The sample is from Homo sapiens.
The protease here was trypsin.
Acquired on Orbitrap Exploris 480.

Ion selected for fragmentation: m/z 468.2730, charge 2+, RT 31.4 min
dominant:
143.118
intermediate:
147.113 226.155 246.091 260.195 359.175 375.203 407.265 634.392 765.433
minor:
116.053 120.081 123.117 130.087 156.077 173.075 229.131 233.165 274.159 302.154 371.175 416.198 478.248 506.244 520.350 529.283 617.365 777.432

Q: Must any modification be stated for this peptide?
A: Yes, carbamidomethylation on the N-terminus.

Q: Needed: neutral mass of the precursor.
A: By the relation M = (m/z − 1.00728) × 2, M is 934.531 Da.

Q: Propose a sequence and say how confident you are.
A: [+57.0215]-LMNIFLK
How sure: 85%

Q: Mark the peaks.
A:
  120.081 immonium F
  130.087 y1-NH3
  143.118 a1
  147.113 y1
  246.091 int MN
  260.195 y2
  274.159 a2
  302.154 b2
  359.175 int MNI
  375.203 int NIF
  407.265 y3
  416.198 b3
  506.244 int MNIF
  520.350 y4
  529.283 b4
  617.365 y5-NH3
  634.392 y5
  765.433 y6

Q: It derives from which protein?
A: Complement C3 (C3, P01024), residues 790 to 796.

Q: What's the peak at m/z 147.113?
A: mz=147.113; ion=y1; description=the last residue (K), charge 1+

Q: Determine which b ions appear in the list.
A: b2, b3 and b4.